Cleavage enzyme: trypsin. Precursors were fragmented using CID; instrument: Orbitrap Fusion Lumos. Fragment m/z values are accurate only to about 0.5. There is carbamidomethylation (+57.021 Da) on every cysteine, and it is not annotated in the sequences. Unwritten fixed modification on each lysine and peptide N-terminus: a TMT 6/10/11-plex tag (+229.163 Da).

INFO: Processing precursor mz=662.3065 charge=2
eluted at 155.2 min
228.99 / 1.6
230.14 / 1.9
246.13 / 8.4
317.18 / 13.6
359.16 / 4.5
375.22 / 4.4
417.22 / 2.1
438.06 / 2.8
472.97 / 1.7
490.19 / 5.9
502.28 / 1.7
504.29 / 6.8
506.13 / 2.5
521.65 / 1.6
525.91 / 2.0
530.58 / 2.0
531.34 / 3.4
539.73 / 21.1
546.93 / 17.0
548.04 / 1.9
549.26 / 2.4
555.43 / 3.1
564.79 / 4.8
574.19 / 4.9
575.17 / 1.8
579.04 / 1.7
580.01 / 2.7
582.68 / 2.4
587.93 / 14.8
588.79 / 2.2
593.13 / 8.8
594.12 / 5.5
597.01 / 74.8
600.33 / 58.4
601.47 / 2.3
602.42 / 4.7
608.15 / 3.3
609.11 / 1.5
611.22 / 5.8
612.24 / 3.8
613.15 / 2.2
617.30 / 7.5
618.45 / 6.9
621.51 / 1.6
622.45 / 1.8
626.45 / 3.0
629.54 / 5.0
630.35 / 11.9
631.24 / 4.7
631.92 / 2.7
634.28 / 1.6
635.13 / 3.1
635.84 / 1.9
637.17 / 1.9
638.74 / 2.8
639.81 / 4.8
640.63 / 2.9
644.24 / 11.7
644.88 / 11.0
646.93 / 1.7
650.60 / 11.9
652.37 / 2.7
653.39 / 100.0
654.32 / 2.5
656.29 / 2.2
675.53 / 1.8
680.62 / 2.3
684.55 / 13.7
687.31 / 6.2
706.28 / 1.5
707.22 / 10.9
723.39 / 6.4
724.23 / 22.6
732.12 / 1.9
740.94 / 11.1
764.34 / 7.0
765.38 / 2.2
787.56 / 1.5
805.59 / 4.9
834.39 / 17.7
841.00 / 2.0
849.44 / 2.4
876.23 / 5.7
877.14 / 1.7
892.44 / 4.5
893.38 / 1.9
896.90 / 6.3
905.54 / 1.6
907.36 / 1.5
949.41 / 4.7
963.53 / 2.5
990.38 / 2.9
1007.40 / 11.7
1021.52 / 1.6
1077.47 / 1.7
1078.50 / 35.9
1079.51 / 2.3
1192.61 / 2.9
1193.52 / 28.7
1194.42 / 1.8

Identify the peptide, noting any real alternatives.
SPWSM(+15.99)DENL
Conf.: very strong, 99%

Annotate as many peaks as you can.
246.13,y2 +NL
375.22,y3 +E
490.19,y4 +D
724.23,y6 +SM(+15.99)
1007.40,y8 +PW
317.18,b1 +S
600.33,b3 +PW
687.31,b4 +S
834.39,b5 +M(+15.99)
949.41,b6 +D
1078.50,b7 +E
1192.61,b8 +N
707.22,y6-NH3
990.38,y8-NH3
653.39,parent-H2O++
601.47,b3 isotope
1079.51,b7 isotope

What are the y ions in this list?
y2, y3, y4, y6 and y8.

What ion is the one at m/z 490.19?
m/z: 490.19 | Ion: y4 | Description: the last 4 residues (DENL), charge 1+

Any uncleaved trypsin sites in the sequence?
None present.